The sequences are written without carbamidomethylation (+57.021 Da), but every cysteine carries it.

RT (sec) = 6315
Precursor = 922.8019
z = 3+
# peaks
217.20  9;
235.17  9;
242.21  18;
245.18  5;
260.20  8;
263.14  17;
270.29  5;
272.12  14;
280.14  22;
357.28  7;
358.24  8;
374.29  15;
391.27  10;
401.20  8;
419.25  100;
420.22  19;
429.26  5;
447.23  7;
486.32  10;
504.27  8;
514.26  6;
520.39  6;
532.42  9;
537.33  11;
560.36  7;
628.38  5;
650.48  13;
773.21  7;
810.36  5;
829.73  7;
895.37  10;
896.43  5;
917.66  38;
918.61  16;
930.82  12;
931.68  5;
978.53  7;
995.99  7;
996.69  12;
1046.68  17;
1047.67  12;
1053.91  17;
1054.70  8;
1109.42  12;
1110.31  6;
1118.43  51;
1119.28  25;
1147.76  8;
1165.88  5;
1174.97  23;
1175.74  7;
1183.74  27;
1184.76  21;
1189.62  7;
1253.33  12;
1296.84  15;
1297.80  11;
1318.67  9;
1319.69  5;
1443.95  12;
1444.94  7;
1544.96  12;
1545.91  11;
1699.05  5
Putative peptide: FDK[Formyl]IEDMAMLTFLHEPAVLYNLK - very likely, 85%
Modified residues: formylation on K3 | Calculated mass: 2765.3808 Da | Precursor error: +1.1 ppm | Bond coverage: 18 of 22 | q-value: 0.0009 | Source protein: Myosin-7 (MYH7, P12883) | Residues: 84-106 | Protein's organism: Homo sapiens
Explained peaks: 235.17: a2 | 242.21: y2-H2O | 245.18: b2-H2O | 260.20: y2 | 263.14: b2 | 357.28: y3-NH3 | 374.29: y3 | 391.27: a3 | 401.20: b3-H2O | 419.25: b3 | 420.22: b3 isotope | 504.27: a4 | 514.26: b4-H2O | 520.39: y4-NH3 | 532.42: b4 | 537.33: y4 | 650.48: y5 | 773.21: y13++ | 829.73: y14++ | 895.37: y15++ | 917.66: y8 | 918.61: y8 isotope | 930.82: y16++ | 978.53: b8 | 995.99: y17++ | 1046.68: y9 | 1047.67: y9 isotope | 1053.91: y18++ | 1109.42: b9 or y19-H2O++ | 1118.43: y19++ | 1174.97: y20++ | 1183.74: y10 | 1184.76: y10 isotope | 1296.84: y11 | 1297.80: y11 isotope | 1443.95: y12 | 1444.94: y12 isotope | 1544.96: y13 | 1545.91: y13 isotope

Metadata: This one is from Homo sapiens. Cryosections lysed in SDS buffer with sonication, reduced (TCEP), alkylated (IAA), S-Trap trypsin digestion; nano-LC C18 120 min gradient, DIA acquisition on Orbitrap with iRT standards; MaxQuant library-based LFQ. Recorded for this sample: material: skeletal muscle biopsy; clinical group: healthy (no neuromuscular disorder); extract: whole tissue protein lysate, tryptic digest. Cleavage enzyme: trypsin. Spectra were acquired by HCD fragmentation; the instrument was Orbitrap Fusion Lumos. Low-resolution MS/MS; allow 0.5 m/z on fragment masses.